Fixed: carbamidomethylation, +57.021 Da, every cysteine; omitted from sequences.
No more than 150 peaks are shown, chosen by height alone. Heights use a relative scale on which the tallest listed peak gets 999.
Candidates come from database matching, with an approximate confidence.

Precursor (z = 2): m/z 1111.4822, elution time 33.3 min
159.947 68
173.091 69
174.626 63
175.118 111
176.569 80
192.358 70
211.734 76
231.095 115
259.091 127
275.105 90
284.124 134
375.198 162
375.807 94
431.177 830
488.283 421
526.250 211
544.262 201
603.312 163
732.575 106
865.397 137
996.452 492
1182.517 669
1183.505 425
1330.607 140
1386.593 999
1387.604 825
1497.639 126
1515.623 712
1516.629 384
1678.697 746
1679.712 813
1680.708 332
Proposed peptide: ATEEIYEGFADMFDDLAER
Conf.: 99%
PTMs: none
Precursor error: -1.0 ppm
Matched intensity: 88%
Cleavages seen: 12 of 18
Source protein: DNA protection during starvation protein (dps, Q9ZMJ1)
Position in protein: 39-57
Taxon: Helicobacter pylori
Observed mass: 2220.950 Da
Residues whose order the peaks leave open: A1-T2, G8-F9, A10-D11, F13-D14, A17-E18
Marked peaks:
mz,ion
1386.593,y12
431.177,b4
1387.604,y12 isotope
1679.712,y14 isotope
1678.697,y14
1515.623,y13
1182.517,y10
996.452,y8
488.283,y4
1516.629,y13 isotope
1680.708,y14 2nd isotope
526.250,b5-H2O
544.262,b5
603.312,y5
375.198,y3
865.397,y7
284.124,b3-H2O
259.091,internal EE
1497.639,y13-H2O
231.095,internal TE
175.118,y1
173.091,b2

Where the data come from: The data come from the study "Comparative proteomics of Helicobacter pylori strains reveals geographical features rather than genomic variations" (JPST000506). Experimental condition: organism: Helicobacter pylori. Peptides were produced with trypsin as the protease.